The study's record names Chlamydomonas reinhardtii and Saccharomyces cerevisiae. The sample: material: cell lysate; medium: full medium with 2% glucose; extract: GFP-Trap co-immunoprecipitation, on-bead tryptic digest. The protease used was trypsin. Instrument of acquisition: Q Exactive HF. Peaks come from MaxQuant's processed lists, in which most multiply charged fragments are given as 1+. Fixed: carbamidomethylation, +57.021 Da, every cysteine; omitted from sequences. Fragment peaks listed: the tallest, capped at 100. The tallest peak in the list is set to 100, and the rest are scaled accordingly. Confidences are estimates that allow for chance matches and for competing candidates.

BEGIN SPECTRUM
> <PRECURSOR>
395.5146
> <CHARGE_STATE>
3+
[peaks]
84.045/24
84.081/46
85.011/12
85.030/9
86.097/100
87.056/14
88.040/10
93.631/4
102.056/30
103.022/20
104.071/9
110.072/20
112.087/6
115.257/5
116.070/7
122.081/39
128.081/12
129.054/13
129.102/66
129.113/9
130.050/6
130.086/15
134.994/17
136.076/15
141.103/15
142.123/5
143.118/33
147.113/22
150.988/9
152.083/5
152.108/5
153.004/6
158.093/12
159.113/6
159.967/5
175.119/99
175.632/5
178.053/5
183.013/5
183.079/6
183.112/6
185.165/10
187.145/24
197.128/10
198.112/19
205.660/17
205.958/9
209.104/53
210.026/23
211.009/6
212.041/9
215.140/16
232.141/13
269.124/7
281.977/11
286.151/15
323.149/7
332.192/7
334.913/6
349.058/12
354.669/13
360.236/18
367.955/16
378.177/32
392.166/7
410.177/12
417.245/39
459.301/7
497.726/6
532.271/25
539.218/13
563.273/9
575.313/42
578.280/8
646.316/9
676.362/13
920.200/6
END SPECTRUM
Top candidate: AHNSENDLER [99%]
PTMs: none | Formula: C46H73N17O20 | Share of listed intensity explained: 39% | Bond coverage: 7 of 9 | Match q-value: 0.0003 | Protein match: Sodium/potassium exporting P-type ATPase 5 (ENA5, Q12691) | Precursor neutral mass: 1183.522 Da | Residues whose order the peaks leave open: A1-H2, L8-E9
Matched peaks:
ion	m/z
y1	175.119
y3	417.245
y4	532.271
y5	646.316
b2	209.104
b3	323.149
b4	410.177
b5	539.218
y1-NH3	158.093
y2-H2O	286.151
b4-H2O	392.166
imm. E-H2O	84.045
imm. L/I	86.097
imm. N	87.056
imm. D	88.040
imm. E	102.056
imm. H	110.072
imm. R-NH3	112.087
imm. R	129.113